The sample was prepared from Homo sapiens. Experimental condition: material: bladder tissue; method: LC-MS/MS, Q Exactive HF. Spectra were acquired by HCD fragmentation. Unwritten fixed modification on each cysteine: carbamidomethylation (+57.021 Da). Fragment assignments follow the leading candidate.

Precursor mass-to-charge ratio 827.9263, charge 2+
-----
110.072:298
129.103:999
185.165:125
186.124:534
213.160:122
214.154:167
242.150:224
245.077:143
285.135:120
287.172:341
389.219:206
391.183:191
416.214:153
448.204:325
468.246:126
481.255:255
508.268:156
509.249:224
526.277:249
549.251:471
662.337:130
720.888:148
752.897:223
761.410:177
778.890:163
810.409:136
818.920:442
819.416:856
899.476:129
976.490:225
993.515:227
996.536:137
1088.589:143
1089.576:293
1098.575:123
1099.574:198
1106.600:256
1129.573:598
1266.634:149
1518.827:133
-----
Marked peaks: {"110.07": "immonium H", "186.12": "int(GK)", "214.15": "a2", "242.15": "b2", "245.08": "y2-H2O", "285.14": "int(FH)", "287.17": "int(TGK)", "389.22": "b3", "391.18": "y3", "416.21": "int(TGKE)", "448.20": "y4", "468.25": "int(PEQL)", "508.27": "b4-H2O", "509.25": "b4-NH3", "526.28": "b4", "549.25": "y5", "662.34": "y6", "752.90": "b13-NH3 2+", "761.41": "b13 2+", "818.92": "p-H2O 2+", "819.42": "p-NH3 2+", "976.49": "b8-NH3", "993.52": "b8", "1088.59": "b9-H2O", "1089.58": "b9-NH3", "1106.60": "b9", "1129.57": "y10", "1266.63": "y11"}
Possible peptides:
1) QLFHPEQLITGKED | 70%
2) QIFHPEQLITGKED | 30%
Observed mass: 1653.838 Da